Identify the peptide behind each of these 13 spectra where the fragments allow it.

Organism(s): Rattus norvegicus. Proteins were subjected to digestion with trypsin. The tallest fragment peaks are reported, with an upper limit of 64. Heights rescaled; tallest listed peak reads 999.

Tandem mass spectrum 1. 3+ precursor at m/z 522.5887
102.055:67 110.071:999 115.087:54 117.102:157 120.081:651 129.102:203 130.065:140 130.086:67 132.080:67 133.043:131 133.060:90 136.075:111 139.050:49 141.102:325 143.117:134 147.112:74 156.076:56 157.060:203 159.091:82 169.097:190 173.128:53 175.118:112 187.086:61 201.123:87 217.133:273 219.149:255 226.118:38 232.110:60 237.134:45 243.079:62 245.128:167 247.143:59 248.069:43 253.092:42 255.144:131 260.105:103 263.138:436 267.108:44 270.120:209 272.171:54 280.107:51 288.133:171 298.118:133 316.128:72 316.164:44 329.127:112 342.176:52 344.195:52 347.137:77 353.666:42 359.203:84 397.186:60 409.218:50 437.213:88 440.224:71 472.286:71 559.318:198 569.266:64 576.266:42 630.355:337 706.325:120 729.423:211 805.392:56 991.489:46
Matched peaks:
ion	m/z
y1 +N	133.060
y2 +H	270.120
y4 +GL	440.224
y5 +E	569.266
y6 +H	706.325
y6²⁺	353.666
y7 +V	805.392
y9 +SV	991.489
y10²⁺ +C[+57.0215]	576.266
b2 +AP	169.097
b3 +F	316.164
y2-NH3	253.092
a2	141.102
int VC[+57.0215]S-H2O	329.127
int PFV	344.195
int VC[+57.0215]S	347.137
int HEGL	437.213
imm. E	102.055
imm. H	110.071
imm. F	120.081
imm. C(cam)	133.043
Proposed peptides:
* APFVC[+57.0215]SVVHEGLHN, very strong, 99%
Precursor mass error: -0.9 ppm
Neutral mass: 1564.744 Da
Order not fixed by the main ion series: A1-P2, S6-V7, G11-L12

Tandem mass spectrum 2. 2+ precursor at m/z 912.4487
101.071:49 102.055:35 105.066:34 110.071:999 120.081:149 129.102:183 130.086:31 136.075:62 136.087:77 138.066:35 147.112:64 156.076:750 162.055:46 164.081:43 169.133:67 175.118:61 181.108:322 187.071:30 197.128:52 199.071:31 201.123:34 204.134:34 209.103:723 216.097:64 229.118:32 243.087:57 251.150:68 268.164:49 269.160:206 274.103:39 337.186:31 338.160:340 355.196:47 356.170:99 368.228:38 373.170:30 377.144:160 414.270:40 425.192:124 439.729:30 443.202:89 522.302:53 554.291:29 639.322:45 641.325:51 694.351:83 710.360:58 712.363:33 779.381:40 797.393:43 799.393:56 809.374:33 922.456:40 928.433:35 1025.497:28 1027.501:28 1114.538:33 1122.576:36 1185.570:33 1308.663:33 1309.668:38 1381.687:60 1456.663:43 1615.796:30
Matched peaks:
ion	m/z
y1 +H	156.076
y2 +L	269.160
y3 +V	368.228
y5 +GE	554.291
y6 +S	641.325
y7 +A	712.363
y8 +S	799.393
y9 +E	928.433
y10 +V	1027.501
y11 +S	1114.538
y12 +A	1185.570
y14 +PV	1381.687
y16 +FS	1615.796
b2 +HA	209.103
b3 +F	356.170
b4 +S	443.202
b6 +PV	639.322
b7 +A	710.360
b8 +S	797.393
b10 +VE	1025.497
b15	1456.663
y1-H2O	138.066
y2-H2O	251.150
y7-H2O	694.351
b3-H2O	338.160
b4-H2O	425.192
b8-H2O	779.381
b9-H2O²⁺	439.729
a2	181.108
int PV-CO	169.133
int GE	187.071
int PV	197.128
int VE-CO	201.123
int ASG	216.097
int VE	229.118
int PVA	268.164
int SGE	274.103
int SPVA	355.196
int SGEV	373.170
imm. E	102.055
imm. H	110.071
imm. F	120.081
Proposed peptides:
* HAFSPVASVESASGEVLH, very strong, 99%
Precursor mass error: -1.2 ppm
Species: Rattus norvegicus
Neutral mass: 1822.883 Da
Order not fixed by the main ion series: H1-A2, P5-V6, G14-E15

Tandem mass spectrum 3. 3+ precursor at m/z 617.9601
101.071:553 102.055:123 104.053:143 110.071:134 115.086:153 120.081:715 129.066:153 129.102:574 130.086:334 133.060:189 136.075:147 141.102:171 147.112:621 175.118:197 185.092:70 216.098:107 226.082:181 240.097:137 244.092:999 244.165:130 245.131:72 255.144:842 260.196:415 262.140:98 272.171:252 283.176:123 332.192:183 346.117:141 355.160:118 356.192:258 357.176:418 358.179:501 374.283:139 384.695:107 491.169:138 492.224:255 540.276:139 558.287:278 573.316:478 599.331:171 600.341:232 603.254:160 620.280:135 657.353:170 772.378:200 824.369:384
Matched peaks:
ion	m/z
y1 +K	147.112
y3 +GQ	332.192
y4 +C[+57.0215]	492.224
y5 +Q	620.280
y7 +GF	824.369
b2 +[+57.0215]-KP	283.176
b5 +SST	558.287
b6 +V	657.353
b7 +D	772.378
y1-H2O	129.102
y1-NH3	130.086
y5-NH3	603.254
b5-H2O	540.276
int QC[+57.0215]G	346.117
imm. Q	101.071
imm. F	120.081
Proposed peptides:
* [+57.0215]-KPSSTVDQQGFQC[+57.0215]GQK, weak, 45%
* K[+57.0215]PSSTVDQQGFQC[+57.0215]GQK, very weak, 5%
Neutral mass: 1850.858 Da

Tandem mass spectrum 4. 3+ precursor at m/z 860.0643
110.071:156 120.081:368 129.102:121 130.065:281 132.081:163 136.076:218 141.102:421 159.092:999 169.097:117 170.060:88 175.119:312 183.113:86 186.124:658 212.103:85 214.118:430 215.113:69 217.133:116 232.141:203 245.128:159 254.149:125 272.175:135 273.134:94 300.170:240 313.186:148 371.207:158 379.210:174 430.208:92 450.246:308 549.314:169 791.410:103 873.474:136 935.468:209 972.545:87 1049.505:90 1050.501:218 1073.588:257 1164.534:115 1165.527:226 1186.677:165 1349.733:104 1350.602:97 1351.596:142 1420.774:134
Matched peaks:
ion	m/z
y1 +R	175.119
y2 +G	232.141
y3 +F	379.210
y4 +A	450.246
y5 +V	549.314
y7 +NQ	791.410
y9 +GS	935.468
y10 +N[+0.9840]	1050.501
y11 +D	1165.527
y12 +W	1351.596
b2 +NV	214.118
b3 +V	313.186
y2-NH3	215.113
a2	186.124
int PF-CO	217.133
int PF	245.128
int GQPF	430.208
imm. F	120.081
imm. W	159.092
Proposed peptides:
* NVVNGQPFANWWDN[+0.9840]GSNQVAFGR, strong, 90%
Precursor mass error: -2.9 ppm
Neutral mass: 2577.171 Da
Order not fixed by the main ion series: N1-V2, N4-W11, G15-S16, N17-Q18

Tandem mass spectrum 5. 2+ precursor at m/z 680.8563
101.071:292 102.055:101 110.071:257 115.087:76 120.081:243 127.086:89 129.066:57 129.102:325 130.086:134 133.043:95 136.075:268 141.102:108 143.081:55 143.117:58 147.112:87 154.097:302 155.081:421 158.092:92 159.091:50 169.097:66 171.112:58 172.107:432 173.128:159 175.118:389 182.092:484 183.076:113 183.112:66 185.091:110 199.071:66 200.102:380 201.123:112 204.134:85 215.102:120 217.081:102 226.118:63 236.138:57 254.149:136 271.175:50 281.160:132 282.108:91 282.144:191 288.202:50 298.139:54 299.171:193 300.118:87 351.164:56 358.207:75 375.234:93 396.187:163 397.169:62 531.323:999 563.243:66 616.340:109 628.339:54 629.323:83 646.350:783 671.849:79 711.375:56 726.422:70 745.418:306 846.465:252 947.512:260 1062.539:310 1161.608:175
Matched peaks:
ion	m/z
y1 +R	175.118
y2 +I	288.202
y3 +S	375.234
y5 +GV	531.323
y6 +N[+0.9840]	646.350
y7 +V	745.418
y8 +T	846.465
y9 +T	947.512
y10 +D	1062.539
y11 +V	1161.608
b2 +QA	200.102
b3 +V	299.171
y1-NH3	158.092
y3-NH3	358.207
y6-H2O	628.339
y6-NH3	629.323
b2-H2O	182.092
b2-NH3	183.076
b3-H2O	281.160
b3-NH3	282.144
b4-H2O	396.187
b4-NH3	397.169
a1	101.071
a2	172.107
a3	271.175
prec-H2O²⁺	671.849
int AV-CO	143.117
int AV	171.112
int TV-CO	173.128
int TV-H2O	183.112
int DT-H2O	199.071
int TV	201.123
int VD	215.102
int DT	217.081
Proposed peptides:
* QAVDTTVN[+0.9840]GVSIR, very strong, 99%
Precursor mass error: -1.0 ppm
Neutral mass: 1359.698 Da
Order not fixed by the main ion series: Q1-A2, G9-V10

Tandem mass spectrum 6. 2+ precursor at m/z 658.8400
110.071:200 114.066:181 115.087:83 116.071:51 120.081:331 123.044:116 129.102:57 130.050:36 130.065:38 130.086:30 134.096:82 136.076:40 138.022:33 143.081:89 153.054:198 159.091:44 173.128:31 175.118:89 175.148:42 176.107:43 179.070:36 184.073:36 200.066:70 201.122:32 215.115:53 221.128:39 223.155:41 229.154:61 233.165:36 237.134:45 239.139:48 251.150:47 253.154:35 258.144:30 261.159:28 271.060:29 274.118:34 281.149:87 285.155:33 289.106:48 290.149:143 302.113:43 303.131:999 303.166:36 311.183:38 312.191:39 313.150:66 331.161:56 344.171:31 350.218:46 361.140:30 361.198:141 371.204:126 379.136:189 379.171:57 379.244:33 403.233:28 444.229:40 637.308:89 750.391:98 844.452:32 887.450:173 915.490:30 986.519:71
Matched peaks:
ion	m/z
y1 +R	175.118
y2 +W	361.198
y4 +FE	637.308
y5 +L	750.391
y6 +H	887.450
y6²⁺	444.229
y7 +V	986.519
b3 +[+43.0058]-SSI	331.161
y2-NH3	344.171
b2-H2O	200.066
b3-H2O	313.150
a3	303.166
int IVH	350.218
imm. H	110.071
imm. F	120.081
imm. W	159.091
Proposed peptides:
* [+43.0058]-SSIVHLFEWR, strong, 85%
Precursor mass error: -1.4 ppm
Neutral mass: 1315.665 Da
Order not fixed by the main ion series: S1-I3, F7-E8

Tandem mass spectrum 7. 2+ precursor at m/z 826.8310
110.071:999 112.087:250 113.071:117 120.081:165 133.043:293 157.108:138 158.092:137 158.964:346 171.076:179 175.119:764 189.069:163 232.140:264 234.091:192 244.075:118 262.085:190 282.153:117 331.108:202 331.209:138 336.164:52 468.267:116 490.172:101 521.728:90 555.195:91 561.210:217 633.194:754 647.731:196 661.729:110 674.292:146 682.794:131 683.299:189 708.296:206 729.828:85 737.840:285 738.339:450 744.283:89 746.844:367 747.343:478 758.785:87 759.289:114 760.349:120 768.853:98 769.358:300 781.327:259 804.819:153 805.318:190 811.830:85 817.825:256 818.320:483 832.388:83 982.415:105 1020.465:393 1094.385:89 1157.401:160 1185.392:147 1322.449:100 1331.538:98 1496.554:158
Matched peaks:
ion	m/z
y1 +R	175.119
y2 +G	232.140
y3 +V	331.209
y4 +H	468.267
y7 +GFC[+57.0215]	832.388
y9 +ST	1020.465
b2 +C[+57.0215]T	262.085
b5 +SFD[+21.9819]	633.194
b10	1185.392
b11 +H	1322.449
b11²⁺	661.729
y1-H2O	157.108
y1-NH3	158.092
b2-H2O	244.075
b3-H2O	331.108
a1	133.043
a2	234.091
a10	1157.401
prec-H2O²⁺	817.825
prec-NH3²⁺	818.320
imm. H	110.071
imm. R-NH3	112.087
imm. F	120.081
Proposed peptides:
* C[+57.0215]TSFDSTGFC[+57.0215]HVGR with a sodium ion in place of a proton (+21.982 Da) (unlocalised), strong, 90%
Species: Rattus norvegicus
Neutral mass: 1651.647 Da

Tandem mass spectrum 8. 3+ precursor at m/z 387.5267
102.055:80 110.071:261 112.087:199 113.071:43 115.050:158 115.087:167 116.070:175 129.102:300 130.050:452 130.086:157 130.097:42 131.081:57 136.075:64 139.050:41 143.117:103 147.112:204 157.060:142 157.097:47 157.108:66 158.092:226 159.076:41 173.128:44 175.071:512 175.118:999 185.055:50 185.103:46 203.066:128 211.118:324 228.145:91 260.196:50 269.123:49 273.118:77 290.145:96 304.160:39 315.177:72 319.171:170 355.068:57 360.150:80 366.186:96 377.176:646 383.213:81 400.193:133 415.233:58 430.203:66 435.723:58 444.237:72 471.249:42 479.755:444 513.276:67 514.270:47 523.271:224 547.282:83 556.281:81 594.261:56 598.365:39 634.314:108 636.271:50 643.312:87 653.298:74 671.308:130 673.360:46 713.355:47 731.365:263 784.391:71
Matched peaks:
ion	m/z
y1 +R	175.118
y2 +D	290.145
y3 +S	377.176
y5 +GI	547.282
y6 +S	634.314
y7 +P	731.365
y7²⁺	366.186
y8²⁺ +R	444.237
y9²⁺ +A	479.755
y10²⁺ +S	523.271
b2 +DS	203.066
b4 +AR	430.203
b7 +PSG	671.308
b8 +I	784.391
y1-H2O	157.108
y1-NH3	158.092
y2-NH3	273.118
y3-NH3	360.150
y7-H2O	713.355
y8-NH3²⁺	435.723
y10-H2O²⁺	514.270
b2-H2O	185.055
b7-H2O	653.298
a2	175.071
a7	643.312
int SA-CO	131.081
int SA	159.076
int AR	228.145
int SAR	315.177
imm. R-NH3	112.087
Proposed peptides:
* DSARPSGISDR, moderate, 75%
Neutral mass: 1159.558 Da

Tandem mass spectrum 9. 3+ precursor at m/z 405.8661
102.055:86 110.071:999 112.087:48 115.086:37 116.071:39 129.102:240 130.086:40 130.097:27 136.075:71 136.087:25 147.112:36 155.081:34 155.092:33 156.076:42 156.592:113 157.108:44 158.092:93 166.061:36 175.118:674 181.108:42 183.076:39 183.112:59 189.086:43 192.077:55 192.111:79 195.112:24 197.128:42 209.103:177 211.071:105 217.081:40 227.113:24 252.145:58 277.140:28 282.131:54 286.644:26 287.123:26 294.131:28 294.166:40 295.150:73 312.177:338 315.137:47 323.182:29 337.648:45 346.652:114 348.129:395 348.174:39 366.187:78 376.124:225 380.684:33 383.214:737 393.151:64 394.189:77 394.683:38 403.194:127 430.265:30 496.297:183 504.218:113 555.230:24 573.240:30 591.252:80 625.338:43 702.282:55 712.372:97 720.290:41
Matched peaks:
ion	m/z
y1 +R	175.118
y2 +H	312.177
y2²⁺	156.592
y3 +A	383.214
y3²⁺	192.111
y4 +I	496.297
y5 +E	625.338
y6 +S	712.372
b3 +D[+21.9819]TH	376.124
b4 +K	504.218
b5 +S	591.252
b6 +E	720.290
y1-H2O	157.108
y1-NH3	158.092
y2-H2O	294.166
y2-NH3	295.150
y3-NH3	366.187
y6-NH3²⁺	348.174
b5-H2O	573.240
b5-H2O²⁺	287.123
b6-H2O	702.282
a2	211.071
a3	348.129
int AH-CO	181.108
int SE-CO	189.086
int AH	209.103
int SE	217.081
imm. E	102.055
imm. H	110.071
imm. R-NH3	112.087
Proposed peptides:
* DTHKSEIAHR, carrying a sodium ion in place of a proton (+21.982 Da) at an undetermined site, strong, 90%
Species: Bos taurus
Neutral mass: 1214.576 Da

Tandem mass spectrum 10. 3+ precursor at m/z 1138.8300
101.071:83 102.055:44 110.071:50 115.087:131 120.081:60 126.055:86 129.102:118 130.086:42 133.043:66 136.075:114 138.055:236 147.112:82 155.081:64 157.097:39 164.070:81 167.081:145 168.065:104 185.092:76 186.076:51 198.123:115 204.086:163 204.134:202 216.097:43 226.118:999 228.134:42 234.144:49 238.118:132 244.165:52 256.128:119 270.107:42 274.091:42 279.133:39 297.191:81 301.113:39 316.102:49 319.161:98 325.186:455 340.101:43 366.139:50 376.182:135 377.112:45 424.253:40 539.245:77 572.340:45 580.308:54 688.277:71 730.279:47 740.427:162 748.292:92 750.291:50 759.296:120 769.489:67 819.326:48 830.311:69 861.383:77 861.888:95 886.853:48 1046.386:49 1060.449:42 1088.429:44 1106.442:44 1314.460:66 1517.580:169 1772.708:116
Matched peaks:
ion	m/z
y1 +K	147.112
y2 +G	204.134
y3 +N[+0.9840]	319.161
y4 +G	376.182
y5 +Y	539.245
y7 +C[+57.0215]M	830.311
y9 +TD	1046.386
y14	1517.580
y14²⁺	759.296
y17 +PSA	1772.708
y17²⁺	886.853
b3 +C[+57.0215]SE	377.112
b8	748.292
b9 +A	819.326
b12 +ESA	1106.442
y1-H2O	129.102
y1-NH3	130.086
y14-H2O²⁺	750.291
b8-H2O	730.279
b12-H2O	1088.429
a1	133.043
int TGG	216.097
int APG	226.118
int GVA	228.134
int PSA-H2O	238.118
int PSA	256.128
int VPQ	325.186
int VPQV	424.253
int PQVPSA	580.308
imm. Q	101.071
imm. E	102.055
imm. Y	136.075
Proposed peptides:
* C[+57.0215]SETGGGVAESAIVPQVPSAPGTSETDC[+57.0215]MYGN[+0.9840]GK, strong, 90%
Precursor mass error: -0.5 ppm
Species: Rattus norvegicus
Neutral mass: 3413.468 Da
Order not fixed by the main ion series: C1-E3, T4-V8, E10-A12, I13-V17, P18-A20, P21-E25, T26-D27, C28-M29

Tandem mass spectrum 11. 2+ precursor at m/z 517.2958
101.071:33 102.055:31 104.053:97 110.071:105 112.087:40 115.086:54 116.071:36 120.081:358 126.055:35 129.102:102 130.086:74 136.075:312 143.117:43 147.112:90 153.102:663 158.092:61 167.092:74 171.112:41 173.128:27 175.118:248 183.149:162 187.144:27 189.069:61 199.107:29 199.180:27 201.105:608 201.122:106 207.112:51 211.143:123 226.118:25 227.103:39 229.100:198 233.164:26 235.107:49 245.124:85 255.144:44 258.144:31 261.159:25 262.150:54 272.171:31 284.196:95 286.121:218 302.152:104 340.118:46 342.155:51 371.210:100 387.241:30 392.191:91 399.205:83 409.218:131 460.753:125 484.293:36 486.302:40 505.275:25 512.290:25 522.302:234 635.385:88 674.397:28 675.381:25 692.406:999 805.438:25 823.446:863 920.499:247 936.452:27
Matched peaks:
ion	m/z
y1 +R	175.118
y2 +S	262.150
y3 +F	409.218
y4 +L	522.302
y5 +L	635.385
y6 +G	692.406
y7 +M	823.446
y8 +P	920.499
y8²⁺	460.753
b2 +IP	211.143
b4 +MG	399.205
b5 +L	512.290
y1-NH3	158.092
y2-NH3	245.124
y3-NH3	392.191
y4-NH3	505.275
y6-H2O	674.397
y6-NH3	675.381
y7-H2O	805.438
a2	183.149
a4	371.210
a5	484.293
int GL-CO	143.117
int GL	171.112
int MG	189.069
int PM-CO	201.105
int FS-CO	207.112
int PM	229.100
int LF-CO	233.164
int FS	235.107
int LF	261.159
int GLL	284.196
int PMG	286.121
int MGL	302.152
imm. M	104.053
imm. R-NH3	112.087
imm. F	120.081
Proposed peptides:
* IPMGLLFSR, very strong, 99%
Precursor mass error: -1.9 ppm
Neutral mass: 1032.577 Da
Order not fixed by the main ion series: none

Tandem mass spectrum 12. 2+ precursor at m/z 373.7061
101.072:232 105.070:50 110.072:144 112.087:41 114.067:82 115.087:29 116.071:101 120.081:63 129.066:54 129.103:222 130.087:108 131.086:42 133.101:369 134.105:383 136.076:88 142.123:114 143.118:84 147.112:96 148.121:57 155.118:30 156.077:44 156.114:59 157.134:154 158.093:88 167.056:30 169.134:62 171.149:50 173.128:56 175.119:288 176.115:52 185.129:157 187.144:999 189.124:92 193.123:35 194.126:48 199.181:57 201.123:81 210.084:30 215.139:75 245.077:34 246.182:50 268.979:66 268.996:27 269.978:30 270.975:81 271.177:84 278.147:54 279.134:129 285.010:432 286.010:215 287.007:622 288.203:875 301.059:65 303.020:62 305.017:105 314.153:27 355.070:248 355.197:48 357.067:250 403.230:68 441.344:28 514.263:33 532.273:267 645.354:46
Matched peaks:
ion	m/z
y1 +K	147.112
y5	532.273
y6 +L	645.354
b2 +TL	215.139
y1-H2O	129.103
y1-NH3	130.087
y5-H2O	514.263
a2	187.144
Proposed peptides:
* TLSSNPK, weak, 45%
* TIEQAGK, very weak, 10%
Neutral mass: 745.398 Da

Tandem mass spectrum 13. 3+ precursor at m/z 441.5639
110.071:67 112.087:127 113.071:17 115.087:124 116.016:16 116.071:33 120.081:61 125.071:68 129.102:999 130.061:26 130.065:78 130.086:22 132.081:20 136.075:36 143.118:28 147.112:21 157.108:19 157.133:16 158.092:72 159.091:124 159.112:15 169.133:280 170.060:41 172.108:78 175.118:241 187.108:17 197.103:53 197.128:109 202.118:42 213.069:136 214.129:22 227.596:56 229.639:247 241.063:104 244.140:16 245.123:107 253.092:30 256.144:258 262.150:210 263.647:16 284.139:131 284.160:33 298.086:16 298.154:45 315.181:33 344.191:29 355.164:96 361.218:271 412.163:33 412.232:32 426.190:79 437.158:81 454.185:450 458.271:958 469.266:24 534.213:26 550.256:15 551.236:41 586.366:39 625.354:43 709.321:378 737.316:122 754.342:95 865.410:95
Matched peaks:
ion	m/z
y1 +R	175.118
y2 +S	262.150
y3 +V	361.218
y4 +P	458.271
y4²⁺	229.639
y5 +K	586.366
b2 +C[+39.9949]P	241.063
b3 +G	298.086
b4 +R	454.185
b4²⁺	227.596
b5 +P	551.236
b6 +W	737.316
b7 +K	865.410
y1-H2O	157.108
y1-NH3	158.092
y2-H2O	244.140
y2-NH3	245.123
y3-NH3	344.191
y3-H2O²⁺	172.108
b4-NH3	437.158
b5-NH3	534.213
a1	116.016
a2	213.069
a4	426.190
a6	709.321
int VS-CO	159.112
int PV-CO	169.133
int VS	187.108
int PV	197.128
int GR	214.129
int PW-CO	256.144
int PW	284.139
int PVS	284.160
int WK	315.181
int PWK	412.232
imm. R-NH3	112.087
imm. W	159.091
Proposed peptides:
* C[+39.9949]PGRPWKPVSR, moderate, 75%
Neutral mass: 1321.670 Da